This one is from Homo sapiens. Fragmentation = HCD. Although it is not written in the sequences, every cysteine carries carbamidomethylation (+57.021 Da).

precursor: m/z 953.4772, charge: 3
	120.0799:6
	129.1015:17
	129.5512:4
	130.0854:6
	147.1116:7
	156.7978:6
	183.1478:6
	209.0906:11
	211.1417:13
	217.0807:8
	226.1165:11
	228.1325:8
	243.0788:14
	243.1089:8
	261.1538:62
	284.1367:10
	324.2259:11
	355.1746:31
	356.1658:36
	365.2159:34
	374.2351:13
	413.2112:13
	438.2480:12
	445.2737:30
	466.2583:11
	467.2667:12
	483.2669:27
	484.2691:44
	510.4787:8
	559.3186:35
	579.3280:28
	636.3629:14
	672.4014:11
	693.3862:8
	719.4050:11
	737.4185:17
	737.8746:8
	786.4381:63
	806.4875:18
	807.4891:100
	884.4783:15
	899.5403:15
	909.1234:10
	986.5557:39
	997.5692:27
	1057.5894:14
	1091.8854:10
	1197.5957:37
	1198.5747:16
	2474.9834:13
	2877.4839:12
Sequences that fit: {"PPAVTGITFLSGGQ[+0.9840]SEEEASINLNAINK": "highly likely"}
Formula: C124H200N32O45
Error: -8.7 ppm
Intensity explained: 48%
Source protein: Fructose-bisphosphate aldolase A (ALDOA, P04075)
Residues: 262-289
Precursor neutral mass: 2857.410 Da
Order not shown by the fragments: P1-V4, G6-I7, S11-E18
Identified fragments:
120.0799	immonium F
129.1015	y1-H2O
130.0854	y1-NH3
147.1116	y1
217.0807	internal-Q[+0.9840]S
228.1325	internal-IN
261.1538	y2
365.2159	b4
374.2351	y3
413.2112	internal-NLNA
445.2737	y4
466.2583	b5
559.3186	y5
636.3629	b7
672.4014	y6
719.4050	b8-H2O
737.4185	b8
786.4381	y7
884.4783	b9
899.5403	y8
986.5557	y9
997.5692	b10
1057.5894	y10